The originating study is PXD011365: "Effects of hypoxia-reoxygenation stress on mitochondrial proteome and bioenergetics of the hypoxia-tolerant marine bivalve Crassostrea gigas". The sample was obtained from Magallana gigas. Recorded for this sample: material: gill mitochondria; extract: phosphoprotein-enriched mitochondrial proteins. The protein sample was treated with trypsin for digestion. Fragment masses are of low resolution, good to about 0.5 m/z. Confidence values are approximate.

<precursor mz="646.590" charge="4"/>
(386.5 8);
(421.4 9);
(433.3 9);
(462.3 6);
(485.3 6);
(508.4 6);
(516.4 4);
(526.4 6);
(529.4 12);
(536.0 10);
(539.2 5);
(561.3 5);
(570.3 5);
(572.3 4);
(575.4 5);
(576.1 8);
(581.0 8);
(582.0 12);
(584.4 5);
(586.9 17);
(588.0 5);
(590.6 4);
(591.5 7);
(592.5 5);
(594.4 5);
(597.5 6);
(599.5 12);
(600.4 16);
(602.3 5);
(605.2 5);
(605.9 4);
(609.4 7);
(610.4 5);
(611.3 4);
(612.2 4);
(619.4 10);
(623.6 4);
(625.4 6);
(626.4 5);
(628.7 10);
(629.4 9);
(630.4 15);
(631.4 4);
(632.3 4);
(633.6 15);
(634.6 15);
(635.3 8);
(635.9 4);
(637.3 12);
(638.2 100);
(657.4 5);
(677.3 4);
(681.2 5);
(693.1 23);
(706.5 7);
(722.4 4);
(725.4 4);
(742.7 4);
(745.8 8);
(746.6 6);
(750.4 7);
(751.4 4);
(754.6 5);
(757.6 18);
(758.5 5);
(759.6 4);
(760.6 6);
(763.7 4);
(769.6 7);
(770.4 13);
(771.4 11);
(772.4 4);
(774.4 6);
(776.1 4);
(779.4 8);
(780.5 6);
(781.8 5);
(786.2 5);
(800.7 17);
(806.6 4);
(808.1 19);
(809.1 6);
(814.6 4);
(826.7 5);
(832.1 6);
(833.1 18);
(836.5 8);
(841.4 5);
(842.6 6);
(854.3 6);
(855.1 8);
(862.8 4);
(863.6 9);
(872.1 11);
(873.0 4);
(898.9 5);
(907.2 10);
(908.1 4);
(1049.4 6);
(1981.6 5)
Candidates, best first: {"ERLEELAQTEVLDTGKPIWEAR": "firm"}
Elemental formula: C113H183N31O38
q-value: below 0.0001
Residues the ladder does not order: E1-L6, V11-L12, G15-K16, P17-I18, W19-R22
Annotated peaks: 693.1: y12^2 | 808.1: y14^2 | 757.6: y13^2 | 586.9: y10^2 | 600.4: b10^2 | 634.6: y11-H2O^2 | 770.4: b6 | 582.0: y15^3 | 529.4: y9^2 | 872.1: y15^2 | 536.0: b9^2 | 907.2: b16^2 | 629.4: a5 | 421.4: b7^2 | 386.5: y6^2 | 706.5: b12^2 | 561.3: y4 | 841.4: b7 | 814.6: b14^2